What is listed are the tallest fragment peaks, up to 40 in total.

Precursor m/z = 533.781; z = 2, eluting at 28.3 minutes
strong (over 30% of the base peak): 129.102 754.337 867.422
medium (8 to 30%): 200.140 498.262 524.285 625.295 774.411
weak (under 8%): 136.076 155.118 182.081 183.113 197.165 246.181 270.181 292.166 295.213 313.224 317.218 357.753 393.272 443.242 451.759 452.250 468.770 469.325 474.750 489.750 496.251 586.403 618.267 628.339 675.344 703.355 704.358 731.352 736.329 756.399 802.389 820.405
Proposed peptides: {"AKLEERTGY": "99%"}
Molecular formula: C46H75N13O16; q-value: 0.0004
Marked peaks: 136.076 is Imm-Y, 182.081 is y(1), 183.113 is b(2)-NH3, 200.140 is b(2), 295.213 is b(3)-H2O, 313.224 is b(3), 443.242 is b(8)++, 489.750 is y(8)-NH3++, 496.251 is y(4), 498.262 is y(8)++, 625.295 is y(5), 736.329 is y(6)-H2O, 754.337 is y(6), 867.422 is y(7)

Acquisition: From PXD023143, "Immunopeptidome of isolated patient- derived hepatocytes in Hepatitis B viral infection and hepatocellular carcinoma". This one is from Homo sapiens. Recorded for this sample: extract: HLA-I bound peptides (immunoprecipitation). Data were acquired on peptides that had not been treated with a protease. MS instrument: Orbitrap Fusion Lumos | fragmentation: HCD.